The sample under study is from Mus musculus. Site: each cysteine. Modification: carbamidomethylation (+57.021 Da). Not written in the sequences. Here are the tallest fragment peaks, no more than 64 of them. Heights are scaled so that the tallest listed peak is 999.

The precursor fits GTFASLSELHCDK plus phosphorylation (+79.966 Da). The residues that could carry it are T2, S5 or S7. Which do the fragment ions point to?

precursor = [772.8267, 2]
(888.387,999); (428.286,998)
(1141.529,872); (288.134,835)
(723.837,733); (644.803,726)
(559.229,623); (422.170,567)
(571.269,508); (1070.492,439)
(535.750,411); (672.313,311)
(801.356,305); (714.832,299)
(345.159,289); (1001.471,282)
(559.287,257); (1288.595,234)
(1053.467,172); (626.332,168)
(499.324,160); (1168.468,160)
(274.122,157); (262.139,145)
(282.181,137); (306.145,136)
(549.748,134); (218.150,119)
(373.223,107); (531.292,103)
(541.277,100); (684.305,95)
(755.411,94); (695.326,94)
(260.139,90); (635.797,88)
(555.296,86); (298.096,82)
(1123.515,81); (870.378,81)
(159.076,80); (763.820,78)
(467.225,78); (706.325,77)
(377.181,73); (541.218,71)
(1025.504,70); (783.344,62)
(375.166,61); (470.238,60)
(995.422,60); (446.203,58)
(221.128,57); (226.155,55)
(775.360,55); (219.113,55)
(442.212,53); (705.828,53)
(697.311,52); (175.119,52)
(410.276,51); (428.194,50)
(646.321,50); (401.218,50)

The site turns out to be S5: GTFAS[Phospho]LSELHCDK. It is S5, and not S7, that fits y7 at 888.387 and y8 at 1001.471. The ions b2 at 159.076, b3 at 306.145 and y9 at 1168.468 fit S5 and not T2.

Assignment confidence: 99%
Peaks accounted for: b2 at 159.076, int(FA) at 219.113, y2 at 262.139, b3-H2O at 288.134, int(HC) at 298.096, b3 at 306.145, b4 at 377.181, y3 at 422.170, b5-H3PO4 at 446.203, int(SELH) at 467.225, y9-H3PO4++ at 535.750, y4-H2O at 541.218, y4 at 559.229, b6-H3PO4 at 559.287, y10-H3PO4++ at 571.269, y11-H3PO4++ at 644.803, b7-H3PO4 at 646.321, y5 at 672.313, y12-H3PO4++ at 695.326, precursor-H3PO4++ at 723.837, precursor-H2O++ at 763.820, b8-H3PO4 at 775.360, y6-H2O at 783.344, y6 at 801.356, y7-H2O at 870.378, y7 at 888.387, y8 at 1001.471, b10-H3PO4 at 1025.504, y9-H3PO4 at 1070.492, y10-H3PO4 at 1141.529, y9 at 1168.468, y11-H3PO4 at 1288.595